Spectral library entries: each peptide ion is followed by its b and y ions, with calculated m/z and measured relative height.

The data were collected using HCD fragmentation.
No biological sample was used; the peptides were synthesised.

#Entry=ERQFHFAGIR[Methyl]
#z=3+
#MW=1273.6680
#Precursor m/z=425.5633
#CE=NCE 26
189.135=12 y1+, 286.151=2 b2+
289.176=6 y5++, 302.219=2 y2+
349.672=78 b5++, 357.706=13 y6++
359.240=40 y3+, 414.210=12 b3+
423.206=29 b6++, 430.277=100 y4+
458.725=11 b7++, 487.236=5 b8++
495.269=2 y8++, 543.778=1 b9++
561.278=44 b4+, 577.346=95 y5+
698.337=39 b5+, 714.405=4 y6+
END

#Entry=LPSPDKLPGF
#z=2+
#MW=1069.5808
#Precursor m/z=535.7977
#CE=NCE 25
166.086=4 y1+, 211.144=17 b2+
223.108=1 y2+, 298.176=16 b3+
320.160=33 y3+, 387.213=15 y7++
424.747=5 b8++, 430.729=18 y8++
433.245=3 y4+, 453.258=4 b9++
479.256=100 y9++, 561.340=2 y5+
638.351=6 b6+, 676.366=3 y6+
751.435=15 b7+, 773.419=31 y7+
860.451=24 y8+, 905.509=2 b9+
957.504=5 y9+
END

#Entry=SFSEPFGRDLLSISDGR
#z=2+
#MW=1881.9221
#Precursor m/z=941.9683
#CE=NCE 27
175.119=4 y1+, 232.140=100 y2+
235.108=5 b2+, 322.140=3 b3+
347.167=2 y3+, 434.199=3 y4+
547.283=2 y5+, 634.315=4 y6+
716.881=56 y13++, 781.402=2 y14++
824.918=3 y15++, 860.484=19 y8+
908.426=3 b8+, 975.511=7 y9+
1023.453=18 b9+, 1136.537=2 b10+
1249.621=3 b11+, 1336.653=3 b12+
1536.769=2 b14+, 1651.796=59 b15+
1708.818=2 b16+
END

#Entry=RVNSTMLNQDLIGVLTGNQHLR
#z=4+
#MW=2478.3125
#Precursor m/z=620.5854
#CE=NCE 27
175.119=22 y1+, 370.220=13 b3+
413.220=13 y7++, 469.762=22 y8++
519.296=13 y9++, 522.766=11 b9++
547.807=78 y10++, 558.299=29 b5+
580.280=18 b10++, 604.349=71 y11++
660.891=24 y12++, 667.363=16 y5+
689.340=100 b6+, 693.364=16 b12++
718.404=29 y13++, 721.875=49 b13++
724.385=24 y6+, 782.434=22 y14++
802.424=71 b7+, 825.433=53 y7+
839.455=36 y15++, 916.467=24 b8+
938.517=40 y8+, 1094.607=38 y10+
1159.552=13 b10+, 1272.636=9 b11+
END